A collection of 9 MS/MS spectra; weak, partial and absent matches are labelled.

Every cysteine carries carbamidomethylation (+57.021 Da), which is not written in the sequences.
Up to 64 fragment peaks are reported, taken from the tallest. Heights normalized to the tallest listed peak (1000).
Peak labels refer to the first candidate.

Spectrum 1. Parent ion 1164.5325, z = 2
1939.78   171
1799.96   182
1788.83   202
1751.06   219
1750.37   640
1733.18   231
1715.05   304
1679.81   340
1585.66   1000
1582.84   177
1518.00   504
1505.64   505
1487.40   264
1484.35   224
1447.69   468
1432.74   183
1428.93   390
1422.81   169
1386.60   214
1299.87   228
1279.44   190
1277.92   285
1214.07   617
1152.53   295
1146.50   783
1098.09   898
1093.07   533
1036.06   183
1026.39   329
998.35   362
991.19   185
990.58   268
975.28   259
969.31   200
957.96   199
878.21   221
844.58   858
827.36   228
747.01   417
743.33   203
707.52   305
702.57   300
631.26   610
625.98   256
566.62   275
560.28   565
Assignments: 560.28 y5 | 631.26 y6 | 702.57 y7 | 1484.35 y14 | 1585.66 y15 | 1799.96 y17 | 743.33 b7 | 844.58 b8 | 1152.53 y11-H2O | 1386.60 y14-H3PO4 | 1788.83 y18-H3PO4 | 827.36 b8-NH3 | 1026.39 b10-H2O | 1939.78 b19-NH3
Best candidate: NVVESTLTSLNS(+79.97)DGEAATSQPK - 65%; or NVVESTLTS(+79.97)LNSDGEAATSQPK - 20%
The peaks do not settle the modification site.

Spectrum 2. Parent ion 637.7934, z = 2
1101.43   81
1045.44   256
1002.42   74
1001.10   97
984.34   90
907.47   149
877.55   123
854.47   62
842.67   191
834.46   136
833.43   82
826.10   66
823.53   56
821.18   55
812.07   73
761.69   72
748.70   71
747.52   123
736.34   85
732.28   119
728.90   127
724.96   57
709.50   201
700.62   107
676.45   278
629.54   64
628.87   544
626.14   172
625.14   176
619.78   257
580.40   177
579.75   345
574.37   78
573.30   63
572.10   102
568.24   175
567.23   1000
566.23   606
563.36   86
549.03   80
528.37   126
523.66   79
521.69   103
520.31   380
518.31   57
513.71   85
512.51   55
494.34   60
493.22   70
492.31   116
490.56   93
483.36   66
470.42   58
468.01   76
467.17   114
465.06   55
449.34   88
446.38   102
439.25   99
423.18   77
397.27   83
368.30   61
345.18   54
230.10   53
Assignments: 345.18 y3 | 492.31 y4 | 676.45 y6 | 747.52 y7 | 834.46 y8 | 528.37 b5 | 423.18 b4-H2O | 1002.42 b11-H3PO4 | 628.87 prec-H2O++ | 748.70 y7 M+1
Best candidate: TT(+79.97)SASAALM(+15.99)AVR - 40%; or T(+79.97)TSASAALM(+15.99)AVR - 30%; or TTS(+79.97)ASAALM(+15.99)AVR - 20%
The peaks do not settle the modification site.

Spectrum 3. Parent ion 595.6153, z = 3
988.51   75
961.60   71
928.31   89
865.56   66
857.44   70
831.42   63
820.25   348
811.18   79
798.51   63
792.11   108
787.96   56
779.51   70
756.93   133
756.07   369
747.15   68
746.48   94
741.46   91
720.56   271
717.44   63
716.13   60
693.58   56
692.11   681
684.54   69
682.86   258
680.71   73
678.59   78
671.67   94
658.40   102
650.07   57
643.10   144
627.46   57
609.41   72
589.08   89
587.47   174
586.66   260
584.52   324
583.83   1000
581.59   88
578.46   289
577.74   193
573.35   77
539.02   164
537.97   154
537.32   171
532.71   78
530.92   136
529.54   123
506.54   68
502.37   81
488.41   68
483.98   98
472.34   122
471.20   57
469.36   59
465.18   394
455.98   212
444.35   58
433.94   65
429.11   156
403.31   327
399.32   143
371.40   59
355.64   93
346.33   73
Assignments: 346.33 y3 | 403.31 y4 | 502.37 y5 | 857.44 y8 | 988.51 y9 | 609.41 b7 | 355.64 b8++ | 399.32 b9++ | 928.31 b10 | 465.18 b10++ | 692.11 b14++ | 720.56 b15++ | 756.07 b16++ | 820.25 b17++ | 658.40 y7-H3PO4 | 455.98 b10-H2O++ | 643.10 b14-H3PO4++ | 682.86 b14-H2O++ | 589.08 y11++ or y6 | 671.67 b15-H3PO4++ or y13-H2O++
Best candidate: GGRPGALTSMTS(+79.97)SVGAQK - 45%; or GGRPGALTSMTSS(+79.97)VGAQK - 35%; or GGRPGALTSMT(+79.97)SSVGAQK - 20%
The peaks do not settle the modification site.

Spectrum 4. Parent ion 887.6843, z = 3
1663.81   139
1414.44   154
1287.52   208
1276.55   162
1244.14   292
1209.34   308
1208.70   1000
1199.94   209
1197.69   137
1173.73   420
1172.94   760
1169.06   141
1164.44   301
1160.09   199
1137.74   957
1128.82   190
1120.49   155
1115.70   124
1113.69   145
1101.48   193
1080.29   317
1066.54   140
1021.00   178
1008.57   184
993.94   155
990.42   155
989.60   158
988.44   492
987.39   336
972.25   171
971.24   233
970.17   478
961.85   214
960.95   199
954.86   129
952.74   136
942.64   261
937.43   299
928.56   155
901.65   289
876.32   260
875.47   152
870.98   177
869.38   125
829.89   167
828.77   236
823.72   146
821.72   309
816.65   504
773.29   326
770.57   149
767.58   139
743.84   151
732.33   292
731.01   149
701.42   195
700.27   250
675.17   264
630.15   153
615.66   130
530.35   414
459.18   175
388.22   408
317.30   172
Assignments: 317.30 y3 | 530.35 y6 | 987.39 y19++ | 1080.29 y21++ | 988.44 b11 | 937.43 b18++ | 1066.54 b20++ | 1172.94 b23++ | 1208.70 b24++ | 1244.14 b25++ | 928.56 b18-H2O++ | 388.22 b4 or y4 | 459.18 y5 or b10++ | 901.65 y17++ or y9 | 1137.74 y22++ or b22++ | 989.60 b11 M+1
Best candidate: GGWSDGEGNGAPDY(+79.97)DSDIEEAAAAAR - 50%; or GGWSDGEGNGAPDYDS(+79.97)DIEEAAAAAR - 35%
The peaks do not settle the modification site.

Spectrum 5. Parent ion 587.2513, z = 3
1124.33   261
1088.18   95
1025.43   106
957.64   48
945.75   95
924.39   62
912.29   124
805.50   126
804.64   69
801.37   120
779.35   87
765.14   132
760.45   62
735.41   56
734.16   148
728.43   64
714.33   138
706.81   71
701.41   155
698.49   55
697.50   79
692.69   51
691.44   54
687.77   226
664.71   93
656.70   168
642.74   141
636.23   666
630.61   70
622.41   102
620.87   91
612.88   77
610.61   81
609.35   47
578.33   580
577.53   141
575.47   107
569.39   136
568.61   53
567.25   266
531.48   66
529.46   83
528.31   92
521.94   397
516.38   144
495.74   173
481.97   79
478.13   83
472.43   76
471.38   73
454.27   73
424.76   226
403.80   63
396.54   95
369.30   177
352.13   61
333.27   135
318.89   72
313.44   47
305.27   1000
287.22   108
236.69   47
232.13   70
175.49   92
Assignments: 232.13 y2 | 333.27 y3 | 318.89 y6++ | 735.41 y7 | 1025.43 b14 | 1124.33 b15 | 664.71 b17++ | 714.33 b18++ | 765.14 b19++ | 636.23 y6 or b16++
Best candidate: GS(+79.97)GDGGGTAGGGGGVFGVTGR - 85%; or GSGDGGGT(+79.97)AGGGGGVFGVTGR - 15%
The peaks do not settle the modification site.
Cleavages seen: 5 of 20

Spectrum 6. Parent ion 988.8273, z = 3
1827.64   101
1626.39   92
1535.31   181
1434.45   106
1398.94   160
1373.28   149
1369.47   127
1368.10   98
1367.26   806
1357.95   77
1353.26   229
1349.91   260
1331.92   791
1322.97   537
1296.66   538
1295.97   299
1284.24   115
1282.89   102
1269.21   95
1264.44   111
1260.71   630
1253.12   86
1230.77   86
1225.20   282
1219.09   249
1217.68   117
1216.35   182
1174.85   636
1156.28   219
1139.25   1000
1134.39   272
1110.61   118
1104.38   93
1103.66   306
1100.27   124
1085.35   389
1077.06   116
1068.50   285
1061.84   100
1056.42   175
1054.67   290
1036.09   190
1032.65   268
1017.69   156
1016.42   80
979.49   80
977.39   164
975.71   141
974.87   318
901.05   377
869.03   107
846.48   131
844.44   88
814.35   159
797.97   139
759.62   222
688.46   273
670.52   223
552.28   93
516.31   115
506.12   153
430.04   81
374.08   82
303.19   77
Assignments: 303.19 y3 | 374.08 y4 | 516.31 y6 | 688.46 y8 | 759.62 y9 | 1016.42 y12 | 814.35 y20++ | 974.87 b21++ | 1068.50 b23++ | 1103.66 b24++ | 1139.25 b25++ | 1174.85 b26++ | 1225.20 b27++ | 1260.71 b28++ | 1331.92 b30++ | 1367.26 b31++ | 1269.21 y29-H2O++ | 1054.67 b24-H3PO4++ | 1216.35 b27-H2O++ | 1282.89 b30-H3PO4++ | 1322.97 b30-H2O++
Best candidate: VRPGPLS(+79.97)PNPDAGIAAAAAAADAAAATAAAAGR - 90%
Cleavages seen: 11 of 32

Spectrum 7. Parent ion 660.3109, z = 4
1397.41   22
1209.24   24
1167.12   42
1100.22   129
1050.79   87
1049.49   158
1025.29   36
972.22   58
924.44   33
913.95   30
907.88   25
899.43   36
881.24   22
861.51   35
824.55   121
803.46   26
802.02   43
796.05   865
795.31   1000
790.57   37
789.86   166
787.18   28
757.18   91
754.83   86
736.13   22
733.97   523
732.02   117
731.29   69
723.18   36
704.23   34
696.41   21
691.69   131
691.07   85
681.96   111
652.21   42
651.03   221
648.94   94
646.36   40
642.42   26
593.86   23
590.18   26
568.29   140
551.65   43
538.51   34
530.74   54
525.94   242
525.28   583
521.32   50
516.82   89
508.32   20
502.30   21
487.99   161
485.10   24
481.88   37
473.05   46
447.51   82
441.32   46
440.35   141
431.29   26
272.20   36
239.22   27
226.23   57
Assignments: 272.20 y2 | 440.35 y4 | 568.29 y5 | 696.41 y6 | 824.55 y7 | 1049.49 y9 | 525.28 y9++ | 681.96 b13++ | 731.29 b14++ | 487.99 b14+++ | 907.88 b17++ | 972.22 b18++ | 691.07 b19+++ | 1100.22 b20++ | 733.97 b20+++ | 757.18 b22-H3PO4+++ | 646.36 a7 | 795.31 b15++ or b16-H3PO4++ | 441.32 y4 M+1
Best candidate: RTSGSGQAS(+79.97)GHQQVQPQQQQPAPR - 55%; or RTS(+79.97)GSGQASGHQQVQPQQQQPAPR - 15%; or RTSGS(+79.97)GQASGHQQVQPQQQQPAPR - 10%; or RT(+79.97)SGSGQASGHQQVQPQQQQPAPR - 10%
The peaks do not settle the modification site.

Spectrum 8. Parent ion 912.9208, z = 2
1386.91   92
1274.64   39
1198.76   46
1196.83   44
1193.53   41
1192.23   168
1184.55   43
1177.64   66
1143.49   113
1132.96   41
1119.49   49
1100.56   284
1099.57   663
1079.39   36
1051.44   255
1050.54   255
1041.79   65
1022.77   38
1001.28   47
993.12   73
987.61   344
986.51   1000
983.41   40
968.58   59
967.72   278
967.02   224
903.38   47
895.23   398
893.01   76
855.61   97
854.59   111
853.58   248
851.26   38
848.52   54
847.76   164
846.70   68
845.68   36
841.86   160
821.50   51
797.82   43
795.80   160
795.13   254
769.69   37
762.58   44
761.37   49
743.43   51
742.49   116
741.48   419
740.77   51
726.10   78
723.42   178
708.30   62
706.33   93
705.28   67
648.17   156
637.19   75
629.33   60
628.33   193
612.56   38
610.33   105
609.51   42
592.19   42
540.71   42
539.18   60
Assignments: 648.17 y5 | 761.37 y6 | 986.51 y9 | 1099.57 y10 | 1198.76 y11 | 1386.91 y13 | 1177.64 b12 | 628.33 b7-H3PO4 | 708.30 b7-H2O | 741.48 b8-H3PO4 | 821.50 b8-H2O | 1193.53 b13-H3PO4 | 1274.64 b13-NH3 | 629.33 b7-H3PO4 M+1 | 742.49 b8-H3PO4 M+1 | 987.61 y9 M+1 | 1100.56 y10 M+1
Best candidate: T(+79.97)ASVSTVLPGALNEDDR - 60%; or TAS(+79.97)VSTVLPGALNEDDR - 30%; or TASVS(+79.97)TVLPGALNEDDR - 5%
The peaks do not settle the modification site.

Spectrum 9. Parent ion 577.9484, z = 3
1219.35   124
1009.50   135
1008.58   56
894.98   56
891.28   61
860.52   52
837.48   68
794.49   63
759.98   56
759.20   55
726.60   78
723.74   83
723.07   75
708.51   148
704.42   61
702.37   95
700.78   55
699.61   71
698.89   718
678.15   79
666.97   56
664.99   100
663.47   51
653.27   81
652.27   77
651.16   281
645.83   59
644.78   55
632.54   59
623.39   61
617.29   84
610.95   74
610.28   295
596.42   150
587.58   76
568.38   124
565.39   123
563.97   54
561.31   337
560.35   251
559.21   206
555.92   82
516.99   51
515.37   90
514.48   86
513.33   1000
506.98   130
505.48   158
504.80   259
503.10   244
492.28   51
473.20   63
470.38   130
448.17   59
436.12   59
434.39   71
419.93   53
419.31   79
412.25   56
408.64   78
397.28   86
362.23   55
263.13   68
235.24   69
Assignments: 513.33 y4 | 723.74 y6 | 837.48 y7 | 419.31 y7++ | 726.60 y12++ | 1009.50 b8 | 505.48 b8++ | 1219.35 b10 | 1008.58 b9-H3PO4 | 504.80 b9-H3PO4++ | 561.31 b10-H3PO4++ | 514.48 y4 M+1
Best candidate: S(+79.97)LDELEQNPLPLQR - 90%
Cleavages seen: 4 of 13

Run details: The proteins had been digested by trypsin. Instrument | LTQ Orbitrap. Fragment masses are of low resolution, good to about 0.5 m/z.